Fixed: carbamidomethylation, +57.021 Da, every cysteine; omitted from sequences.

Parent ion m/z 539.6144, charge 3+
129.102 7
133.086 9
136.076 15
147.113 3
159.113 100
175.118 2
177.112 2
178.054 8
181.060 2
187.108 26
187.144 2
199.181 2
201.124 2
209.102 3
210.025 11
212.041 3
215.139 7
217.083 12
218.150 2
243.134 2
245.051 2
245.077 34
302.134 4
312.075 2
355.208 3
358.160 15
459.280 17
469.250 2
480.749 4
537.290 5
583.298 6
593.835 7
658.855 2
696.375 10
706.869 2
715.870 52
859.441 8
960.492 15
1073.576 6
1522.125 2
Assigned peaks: 129.102 y1-H2O | 136.076 Imm-Y | 147.113 y1 | 159.113 a2 | 187.108 b2 | 187.144 int(LT-CO) | 201.124 y2-NH3 | 209.102 int(HA) | 215.139 int(LT) | 217.083 int(DE-CO) | 218.150 y2 | 243.134 int(EL) | 245.077 int(DE) | 302.134 b3 | 355.208 y3 | 358.160 int(DEL) | 469.250 y4 | 480.749 y8²⁺ | 537.290 y9²⁺ | 583.298 y5 | 593.835 y10²⁺ | 696.375 y6 | 706.869 y12-H2O²⁺ | 715.870 y12²⁺ | 859.441 y7 | 960.492 y8 | 1073.576 y9
Top candidate: SVDELLTYINNHAK
Chance of being right: 99%
Other candidates: none
Elemental formula: C71H113N19O24 | Theoretical neutral mass: 1615.8206 Da | Error: +0.5 ppm | Explained intensity: 84% | Bonds covered: 12 of 13 | Protein: Protein disulfide-isomerase 1 (pdi1, Q86IA3) | Position in protein: 119-132 | Organism: Dictyostelium discoideum

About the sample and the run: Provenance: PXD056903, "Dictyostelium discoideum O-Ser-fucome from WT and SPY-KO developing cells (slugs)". Taxonomy: Dictyostelium discoideum. Recorded for this sample: strain: AX3; genotype: wild type; treatment: immunoprecipitation with anti-O-Ser-fucose antibody; extract: anti-FOS immunoprecipitate. The proteins were cleaved with trypsin. Recorded with HCD fragmentation (instrument: Q Exactive Plus).